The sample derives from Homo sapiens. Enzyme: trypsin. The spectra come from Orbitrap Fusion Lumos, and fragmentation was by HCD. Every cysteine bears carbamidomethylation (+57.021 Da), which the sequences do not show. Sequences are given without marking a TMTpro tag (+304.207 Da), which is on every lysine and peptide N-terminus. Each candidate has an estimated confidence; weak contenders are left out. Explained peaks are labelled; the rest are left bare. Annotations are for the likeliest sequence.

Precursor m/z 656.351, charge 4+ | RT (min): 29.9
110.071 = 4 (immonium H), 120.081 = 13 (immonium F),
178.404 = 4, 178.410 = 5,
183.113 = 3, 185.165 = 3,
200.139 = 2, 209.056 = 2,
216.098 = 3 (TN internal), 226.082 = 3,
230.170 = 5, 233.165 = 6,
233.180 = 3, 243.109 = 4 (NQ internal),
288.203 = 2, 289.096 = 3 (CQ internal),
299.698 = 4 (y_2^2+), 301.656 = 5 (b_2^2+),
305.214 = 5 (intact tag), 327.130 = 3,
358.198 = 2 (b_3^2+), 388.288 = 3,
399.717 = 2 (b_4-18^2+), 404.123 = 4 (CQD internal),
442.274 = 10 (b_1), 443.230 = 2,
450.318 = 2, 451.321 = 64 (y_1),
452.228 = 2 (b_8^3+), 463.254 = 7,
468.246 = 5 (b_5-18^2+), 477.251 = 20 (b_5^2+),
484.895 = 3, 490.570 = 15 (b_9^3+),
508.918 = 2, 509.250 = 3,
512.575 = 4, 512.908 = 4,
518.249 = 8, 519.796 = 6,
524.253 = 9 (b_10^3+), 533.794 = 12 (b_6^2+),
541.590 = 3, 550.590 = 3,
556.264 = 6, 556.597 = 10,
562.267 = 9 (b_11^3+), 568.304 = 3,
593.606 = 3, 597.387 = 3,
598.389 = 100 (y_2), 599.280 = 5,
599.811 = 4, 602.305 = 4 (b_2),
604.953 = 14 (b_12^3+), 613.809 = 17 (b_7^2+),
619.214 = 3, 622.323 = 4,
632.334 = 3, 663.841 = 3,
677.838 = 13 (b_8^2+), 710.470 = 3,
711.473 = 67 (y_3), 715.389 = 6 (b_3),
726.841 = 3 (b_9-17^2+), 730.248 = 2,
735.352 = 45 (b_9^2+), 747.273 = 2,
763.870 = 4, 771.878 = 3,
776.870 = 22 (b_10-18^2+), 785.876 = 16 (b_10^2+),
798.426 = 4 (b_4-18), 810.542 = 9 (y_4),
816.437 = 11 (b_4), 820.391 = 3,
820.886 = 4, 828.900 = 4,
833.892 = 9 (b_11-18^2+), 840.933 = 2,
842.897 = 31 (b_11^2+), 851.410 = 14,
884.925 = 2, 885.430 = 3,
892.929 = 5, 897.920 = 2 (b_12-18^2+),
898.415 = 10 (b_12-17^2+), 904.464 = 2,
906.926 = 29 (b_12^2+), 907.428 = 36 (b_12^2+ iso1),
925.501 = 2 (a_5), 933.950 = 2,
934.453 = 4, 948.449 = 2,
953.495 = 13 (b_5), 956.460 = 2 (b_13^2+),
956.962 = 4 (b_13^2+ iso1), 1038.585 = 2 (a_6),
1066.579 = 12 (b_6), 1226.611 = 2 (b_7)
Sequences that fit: {"HCLTHICQDTNQVLFK": 0.99}
Modifications: only the fixed ones
Elemental formula: C102[13C]14H186N28[15N]4O32S2
Calculated monoisotopic mass: 2621.3703 Da
Backbone bonds with an ion: 15 of 15
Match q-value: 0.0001
Protein: KAT8 regulatory NSL complex subunit 2 (KANSL2, Q9H9L4)
Position in protein: 321-336
Neutral mass: 2621.375 Da